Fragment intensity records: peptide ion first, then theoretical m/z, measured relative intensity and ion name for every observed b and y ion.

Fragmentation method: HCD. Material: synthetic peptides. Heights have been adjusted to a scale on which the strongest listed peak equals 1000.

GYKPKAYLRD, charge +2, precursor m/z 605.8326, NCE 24
moz: 134.045 y: 42 ann: y1+
moz: 349.187 y: 66 ann: b3+
moz: 431.743 y: 99 ann: y7++
moz: 495.790 y: 285 ann: y8++
moz: 539.314 y: 101 ann: b9++
moz: 566.293 y: 44 ann: y4+
moz: 637.330 y: 62 ann: y5+
moz: 765.425 y: 39 ann: y6+
moz: 862.478 y: 1000 ann: y7+

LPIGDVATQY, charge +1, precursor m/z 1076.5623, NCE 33
moz: 211.144 y: 573 ann: b2+
moz: 310.140 y: 197 ann: y2+
moz: 324.228 y: 172 ann: b3+
moz: 381.250 y: 160 ann: b4+
moz: 411.187 y: 126 ann: y3+
moz: 496.277 y: 1000 ann: b5+
moz: 581.293 y: 25 ann: y5+
moz: 595.345 y: 764 ann: b6+
moz: 666.382 y: 512 ann: b7+
moz: 753.341 y: 32 ann: y7+
moz: 767.430 y: 180 ann: b8+
moz: 895.488 y: 182 ann: b9+
moz: 963.478 y: 215 ann: y9+

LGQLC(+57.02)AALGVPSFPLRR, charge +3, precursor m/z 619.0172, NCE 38
moz: 171.113 y: 211 ann: b2+
moz: 175.119 y: 406 ann: y1+
moz: 271.182 y: 149 ann: y4++
moz: 299.171 y: 557 ann: b3+
moz: 344.716 y: 26 ann: y5++
moz: 412.255 y: 26 ann: b4+
moz: 436.759 y: 642 ann: y7++
moz: 486.293 y: 60 ann: y8++
moz: 514.804 y: 258 ann: y9++
moz: 541.357 y: 117 ann: y4+
moz: 571.346 y: 315 ann: y10++
moz: 572.286 y: 19 ann: b5+
moz: 606.864 y: 406 ann: y11++
moz: 642.383 y: 567 ann: y12++
moz: 722.398 y: 1000 ann: y13++
moz: 775.457 y: 23 ann: y6+
moz: 778.940 y: 585 ann: y14++
moz: 842.969 y: 59 ann: y15++
moz: 871.480 y: 367 ann: y16++
moz: 872.510 y: 650 ann: y7+
moz: 971.578 y: 18 ann: y8+
moz: 1028.600 y: 95 ann: y9+
moz: 1141.684 y: 63 ann: y10+
moz: 1283.758 y: 18 ann: y12+

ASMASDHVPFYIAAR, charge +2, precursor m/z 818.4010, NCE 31
moz: 159.076 y: 16 ann: b2+
moz: 175.119 y: 74 ann: y1+
moz: 246.156 y: 19 ann: y2+
moz: 290.117 y: 53 ann: b3+
moz: 317.193 y: 49 ann: y3+
moz: 361.154 y: 43 ann: b4+
moz: 419.235 y: 4 ann: y7++
moz: 430.277 y: 32 ann: y4+
moz: 448.186 y: 8 ann: b5+
moz: 537.298 y: 24 ann: y9++
moz: 563.213 y: 25 ann: b6+
moz: 593.341 y: 23 ann: y5+
moz: 594.812 y: 11 ann: y10++
moz: 603.766 y: 4 ann: b11++
moz: 638.328 y: 30 ann: y11++
moz: 673.846 y: 46 ann: y12++
moz: 695.827 y: 2 ann: b13++
moz: 700.272 y: 252 ann: b7+
moz: 739.366 y: 42 ann: y13++
moz: 740.409 y: 19 ann: y6+
moz: 782.882 y: 33 ann: y14++
moz: 799.340 y: 202 ann: b8+
moz: 837.462 y: 1000 ann: y7+
moz: 896.393 y: 3 ann: b9+
moz: 936.530 y: 145 ann: y8+
moz: 1043.462 y: 8 ann: b10+
moz: 1073.589 y: 85 ann: y9+
moz: 1188.616 y: 41 ann: y10+
moz: 1206.525 y: 11 ann: b11+
moz: 1275.648 y: 68 ann: y11+
moz: 1319.609 y: 5 ann: b12+
moz: 1346.685 y: 25 ann: y12+
moz: 1390.646 y: 3 ann: b13+
moz: 1461.683 y: 3 ann: b14+
moz: 1477.726 y: 4 ann: y13+